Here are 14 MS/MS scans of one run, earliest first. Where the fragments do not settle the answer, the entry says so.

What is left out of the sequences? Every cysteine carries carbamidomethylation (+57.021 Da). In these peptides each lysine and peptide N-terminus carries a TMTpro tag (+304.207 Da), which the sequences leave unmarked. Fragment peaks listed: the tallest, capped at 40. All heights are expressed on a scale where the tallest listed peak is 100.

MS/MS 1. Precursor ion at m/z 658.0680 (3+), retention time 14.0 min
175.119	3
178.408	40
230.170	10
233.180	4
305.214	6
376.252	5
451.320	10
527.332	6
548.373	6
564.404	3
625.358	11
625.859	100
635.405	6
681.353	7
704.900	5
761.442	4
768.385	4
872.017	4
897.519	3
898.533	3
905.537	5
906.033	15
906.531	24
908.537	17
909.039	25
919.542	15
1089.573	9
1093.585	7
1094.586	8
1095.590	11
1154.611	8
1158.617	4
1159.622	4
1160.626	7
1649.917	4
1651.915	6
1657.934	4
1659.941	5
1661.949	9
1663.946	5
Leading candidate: AASSKPEEIK (confidence 90%)
Peak identities: 451.320: y(1) +K; 564.404: y(2) +I; 919.542: y(5) +PEE; 376.252: b(1) +A; 527.332: b(5)(2+); 704.900: b(8)(2+) +PEE; 761.442: b(9)(2+) +I; 305.214: tag ion

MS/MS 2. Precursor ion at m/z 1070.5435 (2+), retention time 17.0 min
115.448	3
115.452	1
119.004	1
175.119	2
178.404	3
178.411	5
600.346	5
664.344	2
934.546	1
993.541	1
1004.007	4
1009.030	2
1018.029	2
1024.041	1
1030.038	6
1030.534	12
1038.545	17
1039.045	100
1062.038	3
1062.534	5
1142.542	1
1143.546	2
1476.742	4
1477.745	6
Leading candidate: SCILRPGGSEDASAM[Oxidation]LR (confidence 60%)
Peak identities: 175.119: y(1) +R; 664.344: y(6); 934.546: b(5); 1476.742: b(11); 600.346: y(6)-CH4SO; 1142.542: y(12)-CH4SO; 1038.545: precursor-CH4SO(2+); 1062.038: precursor-NH3(2+); 1062.534: precursor-NH3(2+) isotope; 1143.546: y(12)-CH4SO isotope; 1477.745: b(11) isotope

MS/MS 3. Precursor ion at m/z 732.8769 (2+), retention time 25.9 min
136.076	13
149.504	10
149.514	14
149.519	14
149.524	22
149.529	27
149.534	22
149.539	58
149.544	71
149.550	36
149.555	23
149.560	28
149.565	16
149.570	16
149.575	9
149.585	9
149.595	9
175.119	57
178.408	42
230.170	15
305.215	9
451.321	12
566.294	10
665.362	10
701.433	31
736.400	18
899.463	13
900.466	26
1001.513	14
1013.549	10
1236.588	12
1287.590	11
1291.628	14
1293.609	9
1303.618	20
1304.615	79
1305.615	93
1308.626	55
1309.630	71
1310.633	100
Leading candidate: CTVAYLYDR (confidence 90%)
Peak identities: 175.119: y(1) +R; 566.294: b(2) +CT; 665.362: b(3) +V; 736.400: b(4) +A; 899.463: b(5) +Y; 136.076: imm Y; 305.215: tag ion

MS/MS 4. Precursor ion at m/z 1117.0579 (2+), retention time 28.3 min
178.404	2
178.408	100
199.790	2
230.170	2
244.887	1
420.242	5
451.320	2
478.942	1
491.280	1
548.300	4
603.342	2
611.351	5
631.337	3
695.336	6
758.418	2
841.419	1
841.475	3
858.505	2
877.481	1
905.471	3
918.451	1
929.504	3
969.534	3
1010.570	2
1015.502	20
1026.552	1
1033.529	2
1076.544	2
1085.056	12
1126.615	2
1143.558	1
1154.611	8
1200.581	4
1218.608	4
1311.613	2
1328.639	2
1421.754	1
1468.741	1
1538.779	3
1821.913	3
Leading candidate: DAGM[Oxidation]PIQGQPCFCK (confidence 99%)
Peak identities: 451.320: y(1) +K; 611.351: y(2) +C; 758.418: y(3) +F; 918.451: y(4) +C; 1015.502: y(5) +P; 1143.558: y(6) +Q; 1200.581: y(7) +G; 1328.639: y(8) +Q; 1538.779: y(10) +PI; 420.242: b(1) +D; 491.280: b(2) +A; 548.300: b(3) +G; 695.336: b(4) +M[Oxidation]; 905.471: b(6) +PI; 1033.529: b(7) +Q; 1218.608: b(9) +GQ; 1311.613: y(8)-NH3; 631.337: b(4)-CH4SO; 841.475: b(6)-CH4SO; 969.534: b(7)-CH4SO; 1026.552: b(8)-CH4SO; 1154.611: b(9)-CH4SO; 877.481: a(6); 1085.056: precursor-CH4SO(2+)

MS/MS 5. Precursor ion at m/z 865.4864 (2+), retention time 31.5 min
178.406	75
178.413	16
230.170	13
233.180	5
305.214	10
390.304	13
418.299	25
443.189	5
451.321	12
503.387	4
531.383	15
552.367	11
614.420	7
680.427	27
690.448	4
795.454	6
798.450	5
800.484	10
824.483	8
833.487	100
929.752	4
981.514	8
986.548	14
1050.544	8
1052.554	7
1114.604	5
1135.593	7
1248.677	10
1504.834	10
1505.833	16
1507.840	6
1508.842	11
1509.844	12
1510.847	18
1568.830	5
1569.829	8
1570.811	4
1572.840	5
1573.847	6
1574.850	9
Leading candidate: ILM[Oxidation]ADADGATK (confidence 99%)
Peak identities: 451.321: y(1) +K; 552.367: y(2) +T; 680.427: y(4) +GA; 795.454: y(5) +D; 981.514: y(7) +DA; 1052.554: y(8) +A; 418.299: b(1) +I; 531.383: b(2) +L; 1050.544: b(7); 1135.593: y(9)-CH4SO; 1248.677: y(10)-CH4SO; 614.420: b(3)-CH4SO; 800.484: b(5)-CH4SO; 986.548: b(7)-CH4SO; 1114.604: b(9)-CH4SO; 390.304: a(1); 503.387: a(2); 833.487: precursor-CH4SO(2+); 305.214: tag ion

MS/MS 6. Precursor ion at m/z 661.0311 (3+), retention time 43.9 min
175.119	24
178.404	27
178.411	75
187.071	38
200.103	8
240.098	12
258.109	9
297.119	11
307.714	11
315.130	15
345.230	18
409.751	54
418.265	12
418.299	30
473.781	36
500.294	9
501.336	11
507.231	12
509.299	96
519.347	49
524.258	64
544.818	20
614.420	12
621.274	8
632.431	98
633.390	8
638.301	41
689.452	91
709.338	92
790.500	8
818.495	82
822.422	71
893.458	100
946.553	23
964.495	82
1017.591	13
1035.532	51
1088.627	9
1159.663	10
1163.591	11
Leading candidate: ITLGEQAAALANPHDR (confidence 99%)
Peak identities: 175.119: y(1) +R; 524.258: y(4) +PHD; 638.301: y(5) +N; 709.338: y(6) +A; 822.422: y(7) +L; 893.458: y(8) +A; 964.495: y(9) +A; 1035.532: y(10) +A; 1163.591: y(11) +Q; 418.299: b(1) +I; 519.347: b(2) +T; 632.431: b(3) +L; 689.452: b(4) +G; 818.495: b(5) +E; 946.553: b(6) +Q; 1017.591: b(7) +A; 1088.627: b(8) +A; 1159.663: b(9) +A; 507.231: y(4)-NH3; 621.274: y(5)-NH3; 501.336: b(2)-H2O; 614.420: b(3)-H2O; 790.500: a(5); 187.071: internal GE; 200.103: internal QA; 240.098: internal EQ-H2O; 258.109: internal EQ; 297.119: internal GEQ-H2O; 315.130: internal GEQ

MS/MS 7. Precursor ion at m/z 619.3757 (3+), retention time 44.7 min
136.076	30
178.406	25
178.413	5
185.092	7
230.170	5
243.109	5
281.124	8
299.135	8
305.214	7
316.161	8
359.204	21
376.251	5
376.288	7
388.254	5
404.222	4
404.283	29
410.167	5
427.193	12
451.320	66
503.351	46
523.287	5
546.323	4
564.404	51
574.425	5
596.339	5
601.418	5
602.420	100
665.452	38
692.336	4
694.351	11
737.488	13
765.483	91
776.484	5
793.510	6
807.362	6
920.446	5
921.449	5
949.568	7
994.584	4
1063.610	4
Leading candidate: VVVYPSNQTLK (confidence 99%)
Peak identities: 451.320: y(1) +K; 564.404: y(2) +L; 665.452: y(3) +T; 793.510: y(4) +Q; 994.584: y(6) +SN; 546.323: y(7)(2+) +P; 404.283: b(1) +V; 503.351: b(2) +V; 602.420: b(3) +V; 765.483: b(4) +Y; 949.568: b(6) +PS; 1063.610: b(7) +N; 776.484: y(4)-NH3; 388.254: y(4)-H2O(2+); 376.288: a(1); 574.425: a(3); 737.488: a(4); 185.092: internal PS; 243.109: internal NQ; 281.124: internal PSN-H2O; 299.135: internal PSN; 427.193: internal PSNQ; 136.076: imm Y; 305.214: tag ion

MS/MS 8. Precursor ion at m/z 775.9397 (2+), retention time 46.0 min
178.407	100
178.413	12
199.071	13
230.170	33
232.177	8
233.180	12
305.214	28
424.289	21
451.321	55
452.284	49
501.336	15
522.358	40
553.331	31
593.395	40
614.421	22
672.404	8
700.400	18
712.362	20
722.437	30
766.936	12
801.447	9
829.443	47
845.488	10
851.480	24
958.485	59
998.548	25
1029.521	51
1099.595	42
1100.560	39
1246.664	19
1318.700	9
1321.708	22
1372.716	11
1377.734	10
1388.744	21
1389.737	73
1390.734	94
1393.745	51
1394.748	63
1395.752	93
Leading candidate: FTFEEAAK (confidence 99%)
Peak identities: 451.321: y(1) +K; 522.358: y(2) +A; 593.395: y(3) +A; 722.437: y(4) +E; 851.480: y(5) +E; 998.548: y(6) +F; 1099.595: y(7) +T; 452.284: b(1) +F; 553.331: b(2) +T; 700.400: b(3) +F; 829.443: b(4) +E; 958.485: b(5) +E; 1029.521: b(6) +A; 1100.560: b(7) +A; 424.289: a(1); 672.404: a(3); 801.447: a(4); 766.936: precursor-H2O(2+); 305.214: tag ion

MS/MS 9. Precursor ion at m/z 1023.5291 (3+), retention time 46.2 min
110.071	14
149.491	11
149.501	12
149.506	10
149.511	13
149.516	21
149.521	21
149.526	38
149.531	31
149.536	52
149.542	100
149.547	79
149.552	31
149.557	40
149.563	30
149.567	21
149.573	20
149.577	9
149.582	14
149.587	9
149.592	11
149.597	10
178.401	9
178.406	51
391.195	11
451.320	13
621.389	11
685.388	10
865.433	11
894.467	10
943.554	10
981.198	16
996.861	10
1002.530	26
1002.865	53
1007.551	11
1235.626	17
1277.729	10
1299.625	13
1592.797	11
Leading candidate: AGSNM[Oxidation]LLIGVHGPTTPCEEVSM[Oxidation]K (confidence 60%)
Peak identities: 451.320: y(1) +K; 685.388: y(3) +SM[Oxidation]; 1299.625: y(8); 894.467: b(6); 1007.551: b(7) +L; 621.389: y(3)-CH4SO; 1235.626: y(8)-CH4SO; 943.554: b(7)-CH4SO; 110.071: imm H

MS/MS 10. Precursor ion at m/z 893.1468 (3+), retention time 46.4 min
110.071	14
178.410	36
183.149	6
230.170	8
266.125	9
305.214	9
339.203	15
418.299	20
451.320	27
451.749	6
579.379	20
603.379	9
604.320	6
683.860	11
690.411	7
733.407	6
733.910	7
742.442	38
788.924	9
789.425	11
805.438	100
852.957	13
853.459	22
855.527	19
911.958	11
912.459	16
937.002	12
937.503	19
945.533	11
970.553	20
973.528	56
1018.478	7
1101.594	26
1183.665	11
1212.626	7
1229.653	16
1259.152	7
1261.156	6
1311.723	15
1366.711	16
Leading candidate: LGQSDPAPLQHQMDIYQK (confidence 99%)
Peak identities: 451.320: y(1) +K; 579.379: y(2) +Q; 742.442: y(3) +Y; 855.527: y(4) +I; 970.553: y(5) +D; 1101.594: y(6) +M; 1229.653: y(7) +Q; 1366.711: y(8) +H; 683.860: y(8)(2+); 852.957: y(11)(2+) +PLQ; 937.002: y(13)(2+) +PA; 418.299: b(1) +L; 603.379: b(3) +GQ; 690.411: b(4) +S; 805.438: b(5) +D; 973.528: b(7) +PA; 1183.665: b(9) +PL; 1311.723: b(10) +Q; 788.924: b(12)(2+) +HQ; 911.958: b(14)(2+) +MD; 1212.626: y(7)-NH3; 945.533: a(7); 266.125: internal QH; 339.203: internal PLQ; 604.320: internal PLQHQ; 110.071: imm H; 305.214: tag ion; 789.425: b(12)(2+) isotope; 853.459: y(11)(2+) isotope; 912.459: b(14)(2+) isotope; 937.503: y(13)(2+) isotope

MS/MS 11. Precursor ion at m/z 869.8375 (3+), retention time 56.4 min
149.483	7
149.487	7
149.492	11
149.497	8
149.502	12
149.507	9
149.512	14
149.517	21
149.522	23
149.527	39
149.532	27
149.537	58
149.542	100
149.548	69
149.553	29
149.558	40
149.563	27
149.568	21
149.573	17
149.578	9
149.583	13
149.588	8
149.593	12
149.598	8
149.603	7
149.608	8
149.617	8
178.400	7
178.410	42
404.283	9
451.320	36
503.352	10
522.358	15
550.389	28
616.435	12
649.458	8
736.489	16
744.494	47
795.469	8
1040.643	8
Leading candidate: VVLQPQAGSSQGASSGLSVVK (confidence 90%)
Peak identities: 451.320: y(1) +K; 550.389: y(2) +V; 649.458: y(3) +V; 736.489: y(4) +S; 404.283: b(1) +V; 503.352: b(2) +V; 616.435: b(3) +L; 744.494: b(4) +Q; 1040.643: b(7) +PQA

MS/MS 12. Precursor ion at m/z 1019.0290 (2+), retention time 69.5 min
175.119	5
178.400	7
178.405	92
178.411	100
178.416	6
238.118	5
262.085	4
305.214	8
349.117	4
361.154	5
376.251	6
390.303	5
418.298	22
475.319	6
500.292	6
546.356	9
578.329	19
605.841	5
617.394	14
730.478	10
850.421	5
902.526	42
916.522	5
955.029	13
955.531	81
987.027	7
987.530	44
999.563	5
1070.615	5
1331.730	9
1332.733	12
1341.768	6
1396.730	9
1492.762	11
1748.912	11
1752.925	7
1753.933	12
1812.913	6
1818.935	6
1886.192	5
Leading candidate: LCPQLM[Oxidation]PM[Oxidation]LEEALR (confidence 90%)
Peak identities: 175.119: y(1) +R; 418.298: b(1) +L; 578.329: b(2) +C; 916.522: b(5) +PQL; 999.563: b(6)-CH4SO; 390.303: a(1); 987.027: precursor-CH4SO(2+); 305.214: tag ion

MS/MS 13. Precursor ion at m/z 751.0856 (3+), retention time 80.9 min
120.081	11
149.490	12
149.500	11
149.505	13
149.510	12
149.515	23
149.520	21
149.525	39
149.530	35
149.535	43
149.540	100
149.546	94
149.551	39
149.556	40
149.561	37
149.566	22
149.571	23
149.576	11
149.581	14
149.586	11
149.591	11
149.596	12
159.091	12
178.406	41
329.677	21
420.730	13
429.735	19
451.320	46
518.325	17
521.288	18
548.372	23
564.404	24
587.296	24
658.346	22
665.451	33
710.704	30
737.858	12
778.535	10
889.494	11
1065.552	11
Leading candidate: TDHLSWEWNLTIK (confidence 99%)
Peak identities: 451.320: y(1) +K; 564.404: y(2) +I; 665.451: y(3) +T; 778.535: y(4) +L; 521.288: b(2) +TD; 658.346: b(3) +H; 329.677: b(3)(2+); 429.735: b(5)(2+) +LS; 587.296: b(7)(2+) +WE; 420.730: b(5)-H2O(2+); 159.091: imm W

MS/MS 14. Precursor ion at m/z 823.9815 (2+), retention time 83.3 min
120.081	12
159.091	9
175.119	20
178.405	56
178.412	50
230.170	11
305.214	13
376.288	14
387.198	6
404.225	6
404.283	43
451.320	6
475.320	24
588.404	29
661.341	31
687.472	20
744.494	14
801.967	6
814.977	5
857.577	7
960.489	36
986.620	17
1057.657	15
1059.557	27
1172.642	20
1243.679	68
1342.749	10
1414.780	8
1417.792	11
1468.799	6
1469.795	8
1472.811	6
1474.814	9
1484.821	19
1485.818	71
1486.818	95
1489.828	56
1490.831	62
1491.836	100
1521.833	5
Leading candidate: VALVGLEAWTQR (confidence 99%)
Peak identities: 175.119: y(1) +R; 404.225: y(3) +TQ; 661.341: y(5) +AW; 960.489: y(8) +GLE; 1059.557: y(9) +V; 1172.642: y(10) +L; 1243.679: y(11) +A; 404.283: b(1) +V; 475.320: b(2) +A; 588.404: b(3) +L; 687.472: b(4) +V; 744.494: b(5) +G; 857.577: b(6) +L; 986.620: b(7) +E; 1057.657: b(8) +A; 387.198: y(3)-NH3; 376.288: a(1); 814.977: precursor-H2O(2+); 159.091: imm W; 305.214: tag ion

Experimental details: Sample species: Homo sapiens. The sample: strain: HCT116; material: cell lysate; extract: soluble fraction after 48-58 °C heat gradient; multiplexed treatments: water control, O-acetyl-ADP-ribose, ADP-ribose, nicotinamide, NAD, AMP (1 mM each). The protease here was trypsin. Which instrument and fragmentation? Orbitrap Fusion Lumos and HCD.